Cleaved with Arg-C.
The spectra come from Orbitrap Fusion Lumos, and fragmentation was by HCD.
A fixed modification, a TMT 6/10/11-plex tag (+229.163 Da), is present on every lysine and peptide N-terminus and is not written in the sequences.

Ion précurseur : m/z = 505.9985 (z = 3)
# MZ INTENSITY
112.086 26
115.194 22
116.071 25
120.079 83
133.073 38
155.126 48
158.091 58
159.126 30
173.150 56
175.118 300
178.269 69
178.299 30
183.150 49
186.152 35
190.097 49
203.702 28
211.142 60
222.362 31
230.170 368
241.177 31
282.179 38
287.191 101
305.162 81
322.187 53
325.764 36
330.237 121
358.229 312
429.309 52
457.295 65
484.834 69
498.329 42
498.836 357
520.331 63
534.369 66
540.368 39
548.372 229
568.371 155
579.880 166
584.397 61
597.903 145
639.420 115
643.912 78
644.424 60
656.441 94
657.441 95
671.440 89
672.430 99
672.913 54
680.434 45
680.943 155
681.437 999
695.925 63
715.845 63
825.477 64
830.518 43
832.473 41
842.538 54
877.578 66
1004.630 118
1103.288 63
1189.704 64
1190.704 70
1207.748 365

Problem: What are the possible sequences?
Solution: GAPLAKVVFR
Confidence: 99%

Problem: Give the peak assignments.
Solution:
- 175.118: y1
- 322.187: y2
- 520.331: y4
- 877.578: y5
- 579.880: y8^2+
- 287.191: b1
- 358.229: b2
- 568.371: b4
- 498.836: b6^2+
- 548.372: b7^2+
- 597.903: b8^2+
- 671.440: b9^2+
- 158.091: y1-NH3
- 305.162: y2-NH3
- 330.237: a2
- 540.368: a4
- 282.179: int(APL)
- 112.086: immonium R-NH3
- 120.079: immonium F
- 230.170: tag ion

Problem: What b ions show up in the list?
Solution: b1, b2, b4, b6, b7, b8 and b9.

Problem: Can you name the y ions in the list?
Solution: y1, y2, y4, y5 and y8.

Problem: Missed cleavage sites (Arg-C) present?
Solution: None.